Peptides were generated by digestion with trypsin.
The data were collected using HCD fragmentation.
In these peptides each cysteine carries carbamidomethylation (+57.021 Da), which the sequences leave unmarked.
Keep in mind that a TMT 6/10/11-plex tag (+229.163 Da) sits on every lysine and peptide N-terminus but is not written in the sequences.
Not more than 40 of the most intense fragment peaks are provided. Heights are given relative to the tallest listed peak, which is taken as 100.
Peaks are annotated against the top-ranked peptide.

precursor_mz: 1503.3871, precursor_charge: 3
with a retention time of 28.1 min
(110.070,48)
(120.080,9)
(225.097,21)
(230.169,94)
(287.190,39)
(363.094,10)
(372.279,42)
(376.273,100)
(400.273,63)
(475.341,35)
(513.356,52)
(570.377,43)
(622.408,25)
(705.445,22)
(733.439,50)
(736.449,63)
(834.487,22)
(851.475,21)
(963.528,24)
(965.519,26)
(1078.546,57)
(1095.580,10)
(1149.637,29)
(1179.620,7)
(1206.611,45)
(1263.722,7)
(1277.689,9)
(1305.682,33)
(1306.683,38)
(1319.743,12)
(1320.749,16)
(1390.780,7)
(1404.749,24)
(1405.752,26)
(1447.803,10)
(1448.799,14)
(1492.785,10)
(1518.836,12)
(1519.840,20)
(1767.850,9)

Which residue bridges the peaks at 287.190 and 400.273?
The step is 113.083; leucine or isoleucine (L/I) has residue mass 113.084 and matches it.

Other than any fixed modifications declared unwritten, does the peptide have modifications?
No reportable modification.

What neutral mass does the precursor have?
4507.139 Da, the result of (m/z minus 1.00728) times 3.

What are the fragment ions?
376.273	y1
475.341	y2
622.408	y3
736.449	y4
851.475	y5
965.519	y6
1149.637	y8
1319.743	y10
1390.780	y11
1447.803	y12
1518.836	y13
287.190	b1
400.273	b2
513.356	b3
570.377	b4
733.439	b5
834.487	b6
963.528	b7
1078.546	b8
1206.611	b9
1305.682	b10
1404.749	b11
372.279	a2
705.445	a5
1277.689	a10
225.097	int(SH)
363.094	int(SCD)
110.070	H immonium
120.080	F immonium
230.169	tag ion
1306.683	b10 M+1
1320.749	y10 M+1
1405.752	b11 M+1
1448.799	y12 M+1
1519.840	y13 M+1

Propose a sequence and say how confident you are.
GILGYTEDQVVSCDFNSNSHSSTFDAGAGIALNDNFVK
Match probability: 99%